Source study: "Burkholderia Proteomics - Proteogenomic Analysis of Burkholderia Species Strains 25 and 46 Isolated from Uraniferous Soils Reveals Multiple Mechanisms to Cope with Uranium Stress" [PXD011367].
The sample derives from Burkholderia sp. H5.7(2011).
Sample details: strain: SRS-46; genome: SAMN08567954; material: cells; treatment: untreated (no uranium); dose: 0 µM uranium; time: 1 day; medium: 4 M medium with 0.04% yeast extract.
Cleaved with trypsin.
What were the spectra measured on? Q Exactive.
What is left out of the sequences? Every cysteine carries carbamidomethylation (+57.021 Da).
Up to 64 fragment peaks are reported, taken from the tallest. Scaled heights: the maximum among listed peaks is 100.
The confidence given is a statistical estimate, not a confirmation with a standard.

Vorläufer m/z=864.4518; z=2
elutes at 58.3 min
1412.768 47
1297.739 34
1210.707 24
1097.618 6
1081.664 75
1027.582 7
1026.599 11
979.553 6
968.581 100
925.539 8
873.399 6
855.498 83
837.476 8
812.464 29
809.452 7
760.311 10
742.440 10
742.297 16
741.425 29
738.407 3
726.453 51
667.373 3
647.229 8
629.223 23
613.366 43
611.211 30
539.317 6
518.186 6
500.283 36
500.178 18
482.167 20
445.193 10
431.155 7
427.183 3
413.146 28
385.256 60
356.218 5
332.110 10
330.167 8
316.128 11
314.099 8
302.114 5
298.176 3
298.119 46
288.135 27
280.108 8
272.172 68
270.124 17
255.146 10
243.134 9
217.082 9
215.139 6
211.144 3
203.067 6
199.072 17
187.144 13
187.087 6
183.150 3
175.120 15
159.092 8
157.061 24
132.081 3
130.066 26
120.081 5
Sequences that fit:
- EWDSELLELLDIPR, 0.99
PTMs: none
Molecular formula: C78H122N18O26
Theoretical neutral mass: 1726.8778 Da
Bond coverage: 12 of 13
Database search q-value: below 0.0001
Neutral mass: 1726.889 Da
Order taken from the database: E1-W2
Fragment ions:
159.092 immonium W
175.120 y1
183.150 int(IP-CO)
199.072 int(SE-H2O)
203.067 int(DS)
211.144 int(IP)
215.139 int(EL-CO)
217.082 int(SE)
243.134 int(EL)
255.146 y2-NH3
272.172 y2
288.135 a2
298.119 b2-H2O
302.114 int(WD)
314.099 int(DSE-H2O)
316.128 b2
330.167 int(SEL)
332.110 int(DSE)
356.218 int(ELL)
385.256 y3
413.146 b3-H2O
431.155 b3
445.193 int(DSEL)
500.178 b4-H2O
500.283 y4
518.186 b4
613.366 y5
629.223 b5-H2O
647.229 b5
726.453 y6
742.297 b6-H2O
760.311 b6
837.476 y7-H2O
855.498 y7
873.399 b7
968.581 y8
1081.664 y9
1210.707 y10
1297.739 y11
1412.768 y12